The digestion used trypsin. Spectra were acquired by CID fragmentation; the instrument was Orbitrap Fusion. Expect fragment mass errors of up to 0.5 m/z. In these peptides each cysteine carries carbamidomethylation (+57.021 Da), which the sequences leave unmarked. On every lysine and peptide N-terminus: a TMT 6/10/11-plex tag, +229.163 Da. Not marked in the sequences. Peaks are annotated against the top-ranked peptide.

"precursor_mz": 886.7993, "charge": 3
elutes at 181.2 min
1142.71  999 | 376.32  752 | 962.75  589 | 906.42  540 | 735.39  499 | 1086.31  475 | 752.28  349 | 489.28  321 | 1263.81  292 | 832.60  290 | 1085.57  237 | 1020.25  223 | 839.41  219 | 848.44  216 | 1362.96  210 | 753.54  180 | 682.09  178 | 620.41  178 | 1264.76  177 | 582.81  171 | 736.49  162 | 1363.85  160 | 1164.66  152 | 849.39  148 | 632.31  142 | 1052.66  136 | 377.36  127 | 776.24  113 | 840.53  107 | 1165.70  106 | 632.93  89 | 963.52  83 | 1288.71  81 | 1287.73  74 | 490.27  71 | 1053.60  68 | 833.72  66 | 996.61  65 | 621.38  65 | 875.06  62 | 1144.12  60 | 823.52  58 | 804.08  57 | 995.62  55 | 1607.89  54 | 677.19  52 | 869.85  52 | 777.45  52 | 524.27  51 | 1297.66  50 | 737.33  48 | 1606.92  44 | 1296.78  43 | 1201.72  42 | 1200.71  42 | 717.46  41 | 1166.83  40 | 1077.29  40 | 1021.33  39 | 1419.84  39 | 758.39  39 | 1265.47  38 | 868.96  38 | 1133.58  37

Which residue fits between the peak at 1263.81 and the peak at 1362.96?
A residue mass of 99.07, that of valine (V), matches the observed gap of 99.15.

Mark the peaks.
376.32  y1
377.36  y1 iso1
489.28  y2
490.27  y2 iso1
524.27  b2
620.41  y3
632.31  b9^2+
682.09  b10^2+
717.46  y4-H2O
735.39  y4
736.49  y4 iso1
752.28  b4
804.08  b12^2+
823.52  b13-H2O^2+
832.60  b13^2+
839.41  b5
840.53  b5 iso1
848.44  y5
849.39  y5 iso1
906.42  b14^2+
962.75  b15^2+
995.62  y6
1020.25  b16^2+
1052.66  y7
1053.60  y7 iso1
1085.57  b17^2+
1164.66  b8 or y8-NH3
1263.81  b9
1264.76  b9 iso1
1296.78  y9
1362.96  b10
1363.85  b10 iso1
1606.92  b12
1607.89  y12

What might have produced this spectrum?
{"MYDISPDLVVDEGFIDMLK": 0.99}

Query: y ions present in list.
y1, y2, y3, y4, y5, y6, y7, y9 and y12.

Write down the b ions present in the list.
b2, b4, b5, b9, b10, b12, b13, b14, b15, b16 and b17.

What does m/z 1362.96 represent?
The ion b10 gives the peak at m/z 1362.96; it corresponds to the first 10 residues (MYDISPDLVV), charge 1+.